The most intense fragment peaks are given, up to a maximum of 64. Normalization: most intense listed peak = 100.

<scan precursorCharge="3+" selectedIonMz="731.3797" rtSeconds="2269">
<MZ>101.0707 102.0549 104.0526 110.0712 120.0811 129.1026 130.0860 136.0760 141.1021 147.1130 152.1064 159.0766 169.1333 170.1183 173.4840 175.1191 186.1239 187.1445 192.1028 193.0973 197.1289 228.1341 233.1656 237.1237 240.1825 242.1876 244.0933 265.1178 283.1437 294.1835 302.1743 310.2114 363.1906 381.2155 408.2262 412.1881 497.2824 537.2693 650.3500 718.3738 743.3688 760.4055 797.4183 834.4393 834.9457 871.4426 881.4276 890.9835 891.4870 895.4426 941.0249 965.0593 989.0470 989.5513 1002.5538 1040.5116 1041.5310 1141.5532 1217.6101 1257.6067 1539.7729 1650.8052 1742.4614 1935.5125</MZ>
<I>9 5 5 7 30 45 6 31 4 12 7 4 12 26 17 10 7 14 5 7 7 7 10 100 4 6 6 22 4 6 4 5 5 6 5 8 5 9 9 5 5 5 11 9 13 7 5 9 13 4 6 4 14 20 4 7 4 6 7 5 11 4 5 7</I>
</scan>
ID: TYFLKPSK[hydroxyisobutyryl]TNEFLENFK
Estimated probability: 0.85
Mods: hydroxyisobutyrylation on K8
Formula: C104H154N22O30
Precursor error: -1.3 ppm
Bond coverage: 12 of 16
Taxon: Mus musculus
Identified fragments:
237.1237,a2
129.1026,y1-H2O
136.0760,immonium Y
120.0811,immonium F
265.1178,b2
891.4870,y14 2+ isotope
834.9457,y13 2+ isotope
147.1130,y1
797.4183,y6
1539.7729,y12
834.4393,y13 2+
650.3500,y5
890.9835,y14 2+
537.2693,y4
412.1881,b3
1040.5116,y8
130.0860,y1-NH3
1141.5532,y9
244.0933,int NE
242.1876,int LK
294.1835,y2
408.2262,y3
102.0549,immonium E
302.1743,int SK[hydroxyisobutyryl]

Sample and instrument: Species: Mus musculus. Enzymatic digestion was performed using trypsin. Measured on Q Exactive Plus (HCD).